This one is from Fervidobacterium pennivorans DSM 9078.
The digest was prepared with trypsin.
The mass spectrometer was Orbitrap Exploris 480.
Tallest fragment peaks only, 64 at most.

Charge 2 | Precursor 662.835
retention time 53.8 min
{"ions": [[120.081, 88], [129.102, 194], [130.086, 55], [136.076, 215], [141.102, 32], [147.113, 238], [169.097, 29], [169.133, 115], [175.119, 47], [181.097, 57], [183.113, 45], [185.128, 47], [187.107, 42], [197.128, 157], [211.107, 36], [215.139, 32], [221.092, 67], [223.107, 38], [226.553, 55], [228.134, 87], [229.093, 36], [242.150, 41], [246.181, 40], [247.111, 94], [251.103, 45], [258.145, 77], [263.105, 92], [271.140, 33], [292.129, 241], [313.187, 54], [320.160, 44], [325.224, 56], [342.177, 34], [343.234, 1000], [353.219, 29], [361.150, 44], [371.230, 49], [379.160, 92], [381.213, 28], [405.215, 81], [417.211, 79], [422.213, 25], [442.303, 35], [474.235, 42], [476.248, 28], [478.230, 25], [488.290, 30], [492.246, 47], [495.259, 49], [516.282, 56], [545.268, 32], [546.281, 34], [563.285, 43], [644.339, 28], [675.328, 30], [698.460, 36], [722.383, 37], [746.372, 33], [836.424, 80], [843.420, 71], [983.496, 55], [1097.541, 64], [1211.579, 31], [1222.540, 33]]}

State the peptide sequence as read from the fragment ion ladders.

At charge 2+, a precursor m/z of 662.835 gives a neutral mass of 1323.655 Da.

y series (read from the C-terminus; start 19.018, water plus a proton):
y1 147.113: +128.095 = K
y3 381.213: +234.100 = a gap that could be A + Y, or F + S, or H + P
y4 495.259: +114.046 = N
y6 722.383: +227.124 = a gap that could be A + R, or L/I + N, or Q + V
y7 836.424: +114.041 = N
y8 983.496: +147.072 = F
y9 1097.541: +114.045 = N
y10 1211.579: +114.038 = N
Mass difference, last y ion to MH+: 113.08 = L/I

b ions: N-terminus first, starting mass one proton (1.007):
b2 228.134: +227.127 = a gap that could be A + R, or L/I + N, or Q + V
b3 342.177: +114.043 = N

The steps fix LNNFN{227.124}N{234.100}K, where a mass stands for residues that they leave open. Mass does not tell L from I, so L stands for either.

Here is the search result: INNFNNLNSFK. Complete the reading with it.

227.124: NL, 227.127 by calculation
234.100: SF, 234.100 by calculation
Peptide mass: 1323.657 Da (calculated).

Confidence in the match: 99%
Marked peaks: imm(F) (120.081), y1-H2O (129.102), y1-NH3 (130.086), y1 (147.113), b2-NH3 (211.107), b2 (228.134), b3 (342.177), y3 (381.213), y4-NH3 (478.230), y8(2+) (492.246), y4 (495.259), y6 (722.383), y7 (836.424), y8 (983.496), y9 (1097.541), y10 (1211.579)